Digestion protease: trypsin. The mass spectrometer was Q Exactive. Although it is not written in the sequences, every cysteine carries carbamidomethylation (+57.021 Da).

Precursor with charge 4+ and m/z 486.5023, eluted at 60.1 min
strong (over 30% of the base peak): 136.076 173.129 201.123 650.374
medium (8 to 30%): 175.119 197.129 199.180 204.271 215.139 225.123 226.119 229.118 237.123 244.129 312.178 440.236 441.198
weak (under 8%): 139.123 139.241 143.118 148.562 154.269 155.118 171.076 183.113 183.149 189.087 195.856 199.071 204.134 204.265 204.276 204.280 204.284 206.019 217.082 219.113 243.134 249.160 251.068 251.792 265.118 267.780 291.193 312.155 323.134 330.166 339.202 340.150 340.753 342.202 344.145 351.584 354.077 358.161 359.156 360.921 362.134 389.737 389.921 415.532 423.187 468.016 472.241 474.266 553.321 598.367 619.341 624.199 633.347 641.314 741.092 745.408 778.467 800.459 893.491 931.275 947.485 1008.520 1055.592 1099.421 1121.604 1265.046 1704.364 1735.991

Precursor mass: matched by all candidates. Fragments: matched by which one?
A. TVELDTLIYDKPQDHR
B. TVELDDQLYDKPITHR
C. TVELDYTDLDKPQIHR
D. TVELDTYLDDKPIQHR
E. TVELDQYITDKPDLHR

TVELDTYLDDKPIQHR, labeled D.

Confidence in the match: 99%
Assigned peaks: 136.08 is imm. Y, 173.13 is a2, 175.12 is y1, 183.11 is b2-H2O, 189.09 is internal DT-CO, 199.07 is internal DT-H2O, 201.12 is b2, 215.14 is internal EL-CO, 217.08 is internal DT, 225.12 is internal EL-H2O, 229.12 is internal VE, 237.12 is internal TY-CO, 243.13 is internal EL, 244.13 is internal DK, 265.12 is internal TY, 312.16 is b3-H2O, 312.18 is y2, 330.17 is b3, 339.20 is internal PIQ, 340.15 is internal ELD-H2O, 342.20 is internal VEL, 344.15 is internal LDD, 358.16 is internal ELD, 359.16 is internal DDK, 389.74 is y6²⁺, 440.24 is y3, 472.24 is internal LDDK, 553.32 is y4, 633.35 is y5-NH3, 641.31 is b6-H2O, 650.37 is y5, 778.47 is y6, 893.49 is y7, 1008.52 is y8, 1121.60 is y9